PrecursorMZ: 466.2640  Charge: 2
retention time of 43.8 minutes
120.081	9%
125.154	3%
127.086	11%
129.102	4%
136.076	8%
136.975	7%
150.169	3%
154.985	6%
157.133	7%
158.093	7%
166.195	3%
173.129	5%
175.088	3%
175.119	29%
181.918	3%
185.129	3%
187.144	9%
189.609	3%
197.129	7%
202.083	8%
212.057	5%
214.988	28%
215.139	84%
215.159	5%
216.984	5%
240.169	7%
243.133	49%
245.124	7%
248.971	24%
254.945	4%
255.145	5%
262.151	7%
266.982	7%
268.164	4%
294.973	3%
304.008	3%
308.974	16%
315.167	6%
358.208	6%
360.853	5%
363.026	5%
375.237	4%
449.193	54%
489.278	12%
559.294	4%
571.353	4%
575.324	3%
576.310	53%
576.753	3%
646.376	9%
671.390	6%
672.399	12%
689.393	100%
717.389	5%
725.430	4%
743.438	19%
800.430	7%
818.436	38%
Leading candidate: IEISNLSR [99%]
Modified residues: none | Formula: C39H70N12O14 | Error: +0.0 ppm | Bond coverage: 7 of 7 | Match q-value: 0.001 | Source protein: E1 ubiquitin-activating enzyme (PTSG_08720, F2UKH6) | Protein's organism: Salpingoeca rosetta | Neutral mass: 930.513 Da
Peak assignments: y(1)-NH3 (158.093), y(1) (175.119), SN internal (202.083), a(2) (215.139), b(2) (243.133), y(2)-NH3 (245.124), y(2) (262.151), ISN internal (315.167), y(3)-NH3 (358.208), y(3) (375.237), y(4) (489.278), y(5) (576.310), y(6)-H2O (671.390), y(6) (689.393), y(7)-H2O (800.430), y(7) (818.436)

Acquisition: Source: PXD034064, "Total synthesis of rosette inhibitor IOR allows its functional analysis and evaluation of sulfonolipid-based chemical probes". Digestion: trypsin.